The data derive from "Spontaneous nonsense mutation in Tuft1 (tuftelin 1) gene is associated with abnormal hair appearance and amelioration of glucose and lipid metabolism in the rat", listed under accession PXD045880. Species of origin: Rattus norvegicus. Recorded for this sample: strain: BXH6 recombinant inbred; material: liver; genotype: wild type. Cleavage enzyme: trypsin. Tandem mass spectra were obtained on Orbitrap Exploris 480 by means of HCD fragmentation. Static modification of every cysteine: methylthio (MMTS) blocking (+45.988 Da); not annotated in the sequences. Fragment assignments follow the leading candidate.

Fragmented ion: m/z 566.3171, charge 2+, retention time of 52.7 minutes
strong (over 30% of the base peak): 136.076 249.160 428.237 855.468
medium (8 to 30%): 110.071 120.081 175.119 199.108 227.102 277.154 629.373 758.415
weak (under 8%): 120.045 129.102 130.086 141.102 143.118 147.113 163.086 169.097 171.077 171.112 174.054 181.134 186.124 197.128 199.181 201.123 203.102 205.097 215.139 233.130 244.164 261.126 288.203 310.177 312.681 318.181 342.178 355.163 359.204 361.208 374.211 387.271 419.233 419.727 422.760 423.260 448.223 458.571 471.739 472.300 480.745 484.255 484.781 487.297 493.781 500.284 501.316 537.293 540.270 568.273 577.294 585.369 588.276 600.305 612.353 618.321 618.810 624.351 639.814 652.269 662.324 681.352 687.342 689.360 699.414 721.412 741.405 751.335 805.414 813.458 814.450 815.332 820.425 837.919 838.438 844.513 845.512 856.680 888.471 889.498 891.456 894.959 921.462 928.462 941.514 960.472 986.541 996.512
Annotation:
ion	m/z
y1	175.119
y2	288.203
y3	387.271
y4	501.316
y5	629.373
y6	758.415
y7	855.468
y7++	428.237
y8++	484.781
b2	277.154
b3	374.211
y7-NH3	838.438
y7-H2O++	419.233
y7-NH3++	419.727
a2	249.160
internal-PE-CO	199.108
internal-PE	227.102
internal-QNV	342.178
internal-PEQ	355.163
internal-PEQNV	568.273
internal-PEQNVL	681.352
imm. Y	136.076
Call: YLPEQNVLR (good)
Calculated mass: 1130.6084 Da
Bond coverage: 8 of 8
Stretches of unproven order: none